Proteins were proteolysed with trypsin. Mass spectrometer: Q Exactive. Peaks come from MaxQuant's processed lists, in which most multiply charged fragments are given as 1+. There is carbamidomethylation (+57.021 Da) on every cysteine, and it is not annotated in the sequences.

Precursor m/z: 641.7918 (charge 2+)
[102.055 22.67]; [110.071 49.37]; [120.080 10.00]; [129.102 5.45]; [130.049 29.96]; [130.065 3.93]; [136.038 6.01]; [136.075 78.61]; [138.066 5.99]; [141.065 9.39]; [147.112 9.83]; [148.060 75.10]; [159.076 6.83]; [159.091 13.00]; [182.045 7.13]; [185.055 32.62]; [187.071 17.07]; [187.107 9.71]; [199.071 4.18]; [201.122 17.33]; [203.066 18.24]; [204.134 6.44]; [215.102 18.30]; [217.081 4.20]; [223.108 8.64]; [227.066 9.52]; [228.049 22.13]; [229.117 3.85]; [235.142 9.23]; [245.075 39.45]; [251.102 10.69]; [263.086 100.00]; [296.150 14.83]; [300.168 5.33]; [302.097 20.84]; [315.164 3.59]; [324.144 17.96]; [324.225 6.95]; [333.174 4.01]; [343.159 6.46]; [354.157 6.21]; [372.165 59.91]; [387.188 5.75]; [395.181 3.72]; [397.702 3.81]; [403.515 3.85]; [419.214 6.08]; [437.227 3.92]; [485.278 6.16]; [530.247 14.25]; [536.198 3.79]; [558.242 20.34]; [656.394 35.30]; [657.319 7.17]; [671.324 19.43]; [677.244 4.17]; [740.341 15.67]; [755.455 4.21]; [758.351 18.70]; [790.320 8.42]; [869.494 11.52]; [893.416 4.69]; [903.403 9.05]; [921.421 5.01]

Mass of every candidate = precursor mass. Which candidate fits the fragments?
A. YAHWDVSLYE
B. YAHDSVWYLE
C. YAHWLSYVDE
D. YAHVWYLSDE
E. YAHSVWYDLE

C, i.e. YAHWLSYVDE.

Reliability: 99%
Identified fragments:
immonium E	102.06
immonium H	110.07
y1-18	130.05
immonium Y	136.08
y1	148.06
immonium W	159.09
internal-VD-28	187.11
internal-LS	201.12
internal-VD	215.10
internal-SY-28	223.11
y2-18	245.08
internal-SY	251.10
y2	263.09
internal-HW-28	296.15
internal-WL	300.17
internal-HW	324.14
b3-18	354.16
b3	372.17
internal-AHW	395.18
internal-HWL	437.23
a4	530.25
b4	558.24
b5	671.32
b6-18	740.34
b6	758.35
b7-18	903.40
b7	921.42